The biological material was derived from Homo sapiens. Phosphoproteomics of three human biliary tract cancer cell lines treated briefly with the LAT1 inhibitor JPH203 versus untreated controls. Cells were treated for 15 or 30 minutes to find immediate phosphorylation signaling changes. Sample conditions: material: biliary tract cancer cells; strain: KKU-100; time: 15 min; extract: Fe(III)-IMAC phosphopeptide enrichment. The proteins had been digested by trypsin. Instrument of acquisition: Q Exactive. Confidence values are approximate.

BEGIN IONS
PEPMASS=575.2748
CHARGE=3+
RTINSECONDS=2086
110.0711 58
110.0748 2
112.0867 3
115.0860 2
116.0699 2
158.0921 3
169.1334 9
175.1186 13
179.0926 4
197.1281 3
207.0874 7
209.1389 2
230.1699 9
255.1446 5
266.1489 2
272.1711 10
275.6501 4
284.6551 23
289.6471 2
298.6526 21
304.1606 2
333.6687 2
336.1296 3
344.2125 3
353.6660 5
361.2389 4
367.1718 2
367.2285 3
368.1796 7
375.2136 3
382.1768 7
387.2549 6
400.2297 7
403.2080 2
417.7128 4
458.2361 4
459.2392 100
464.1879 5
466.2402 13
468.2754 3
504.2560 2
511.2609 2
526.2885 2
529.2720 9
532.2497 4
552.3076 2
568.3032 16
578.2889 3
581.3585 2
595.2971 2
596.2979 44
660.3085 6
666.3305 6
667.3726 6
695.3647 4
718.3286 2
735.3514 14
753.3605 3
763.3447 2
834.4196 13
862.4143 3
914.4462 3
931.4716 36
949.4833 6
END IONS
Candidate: [+229.1629]-GGDHVPVS[+79.9663]HEQPR
Estimated probability: 99%
PTMs: a TMT 6/10/11-plex tag on the N-terminus and phosphorylation on S8; Molecular formula: C67[13C]4H112N22[15N]O25P; Calculated monoisotopic mass: 1722.8042 Da; Precursor mass error: -0.9 ppm; Matched intensity: 76%; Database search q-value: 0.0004; Protein match: Solute carrier family 38 member 10 (SLC38A10, Q9HBR0); Protein's organism: Homo sapiens
What each peak is:
y1	175.12
y2	272.17
y3	400.23
y4	529.27
y5	666.33
y5^2	333.67
b2	344.21
b3	459.24
b4	596.30
b4^2	298.65
b5	695.36
y1-NH3	158.09
y2-NH3	255.14
y4-H2O	511.26
y6-H3PO4	735.35
y6-H3PO4^2	368.18
y7-H3PO4	834.42
y7-H3PO4^2	417.71
y8-H3PO4	931.47
y8-H3PO4^2	466.24
b4-H2O	578.29
b4-H2O^2	289.65
a4	568.30
a5	667.37
VP-CO internal	169.13
VP internal	197.13
H immonium	110.07
R-NH3 immonium	112.09
cleaved tag	230.17